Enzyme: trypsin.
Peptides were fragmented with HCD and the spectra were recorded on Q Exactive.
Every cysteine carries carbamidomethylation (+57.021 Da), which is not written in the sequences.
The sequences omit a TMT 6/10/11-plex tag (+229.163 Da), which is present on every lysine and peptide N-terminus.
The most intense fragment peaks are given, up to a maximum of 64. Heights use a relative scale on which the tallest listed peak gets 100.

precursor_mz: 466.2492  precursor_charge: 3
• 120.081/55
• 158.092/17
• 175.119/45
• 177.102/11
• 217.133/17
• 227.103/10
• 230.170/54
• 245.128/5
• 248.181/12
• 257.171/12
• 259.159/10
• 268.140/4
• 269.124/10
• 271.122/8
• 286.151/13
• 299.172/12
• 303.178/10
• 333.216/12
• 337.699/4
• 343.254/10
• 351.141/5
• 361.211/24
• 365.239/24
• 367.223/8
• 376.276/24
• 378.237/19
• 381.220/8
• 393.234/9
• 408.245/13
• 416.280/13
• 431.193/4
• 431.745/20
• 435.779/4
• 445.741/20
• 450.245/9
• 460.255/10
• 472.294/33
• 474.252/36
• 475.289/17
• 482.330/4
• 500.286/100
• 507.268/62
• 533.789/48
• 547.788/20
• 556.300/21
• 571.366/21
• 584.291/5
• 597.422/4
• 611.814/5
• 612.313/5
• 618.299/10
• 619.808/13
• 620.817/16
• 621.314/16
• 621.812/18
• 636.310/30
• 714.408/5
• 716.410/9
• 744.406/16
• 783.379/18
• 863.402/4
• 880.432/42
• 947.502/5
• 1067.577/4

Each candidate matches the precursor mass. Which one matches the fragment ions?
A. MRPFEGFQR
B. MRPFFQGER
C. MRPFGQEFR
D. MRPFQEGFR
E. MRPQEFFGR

A, peptide MRPFEGFQR. How many b and y ions match? 15 for A, 9 for B, 8 for C, 8 for D and 6 for E.

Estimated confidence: firm, 99%
Assignments: {"120.081": "imm(F)", "158.092": "y(1)-NH3", "175.119": "y(1)", "217.133": "PF-CO internal", "230.170": "whole tag", "245.128": "PF internal", "259.159": "b(2)²⁺", "286.151": "y(2)-NH3", "299.172": "b(3)-NH3²⁺", "303.178": "y(2)", "333.216": "a(1)", "361.211": "b(1)", "381.220": "b(4)²⁺", "431.193": "PFEG internal", "445.741": "b(5)²⁺", "450.245": "y(3)", "474.252": "b(6)²⁺", "500.286": "b(2)-NH3", "507.268": "y(4)", "547.788": "b(7)²⁺", "611.814": "b(8)²⁺", "612.313": "b(8)²⁺ M+1", "618.299": "y(5)-H2O", "636.310": "y(5)", "744.406": "b(4)-NH3", "783.379": "y(6)", "863.402": "y(7)-NH3", "880.432": "y(7)", "947.502": "b(6)"}